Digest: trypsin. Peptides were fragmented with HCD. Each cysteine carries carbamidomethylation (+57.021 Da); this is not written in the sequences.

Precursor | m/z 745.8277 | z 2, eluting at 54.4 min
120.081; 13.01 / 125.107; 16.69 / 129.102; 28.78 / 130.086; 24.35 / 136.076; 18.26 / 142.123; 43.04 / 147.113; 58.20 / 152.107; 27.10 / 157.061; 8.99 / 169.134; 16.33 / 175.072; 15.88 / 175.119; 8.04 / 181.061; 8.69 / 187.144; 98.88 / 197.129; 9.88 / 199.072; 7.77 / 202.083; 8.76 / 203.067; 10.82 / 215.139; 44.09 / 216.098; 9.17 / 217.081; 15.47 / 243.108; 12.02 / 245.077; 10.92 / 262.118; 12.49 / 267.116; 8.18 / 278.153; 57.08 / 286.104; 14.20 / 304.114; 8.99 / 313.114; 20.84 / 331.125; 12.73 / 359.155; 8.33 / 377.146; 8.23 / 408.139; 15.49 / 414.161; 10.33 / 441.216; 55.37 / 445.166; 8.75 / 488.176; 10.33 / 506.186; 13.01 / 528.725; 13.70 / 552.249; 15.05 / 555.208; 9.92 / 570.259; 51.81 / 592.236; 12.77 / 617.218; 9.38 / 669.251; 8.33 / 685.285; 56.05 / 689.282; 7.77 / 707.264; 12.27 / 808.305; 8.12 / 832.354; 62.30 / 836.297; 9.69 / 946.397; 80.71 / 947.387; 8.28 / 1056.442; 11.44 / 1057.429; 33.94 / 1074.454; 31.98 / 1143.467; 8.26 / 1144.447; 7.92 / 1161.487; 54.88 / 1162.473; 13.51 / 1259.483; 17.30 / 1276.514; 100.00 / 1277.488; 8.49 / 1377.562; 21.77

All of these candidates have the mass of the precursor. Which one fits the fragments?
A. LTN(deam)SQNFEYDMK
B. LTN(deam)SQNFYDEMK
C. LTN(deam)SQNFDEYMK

Answer: C
How many b and y ions match? 11 for A, 11 for B and 13 for C.

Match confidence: 99%
Peak identities: immonium F (120.081); y1-H2O (129.102); y1-NH3 (130.086); immonium Y (136.076); y1 (147.113); int(N(deam)S-CO) (175.072); a2 (187.144); b2-H2O (197.129); int(TN(deam)-H2O) (199.072); int(N(deam)S) (203.067); b2 (215.139); int(SQ) (216.098); int(TN(deam)) (217.081); int(QN) (243.108); int(DE) (245.077); int(NF) (262.118); y2 (278.153); int(TN(deam)S-H2O) (286.104); int(TN(deam)S) (304.114); int(N(deam)SQ-H2O) (313.114); int(N(deam)SQ) (331.125); int(NFD) (377.146); int(DEY) (408.139); y3 (441.216); int(N(deam)SQN) (445.166); int(NFDE) (506.186); y8-H2O++ (528.725); y4-H2O (552.249); int(FDEY) (555.208); y4 (570.259); y5 (685.285); y11++ (689.282); y6 (832.354); y7 (946.397); y8-H2O (1056.442); y8-NH3 (1057.429); y8 (1074.454); y9-H2O (1143.467); y9 (1161.487); y10-NH3 (1259.483); y10 (1276.514); y11 (1377.562)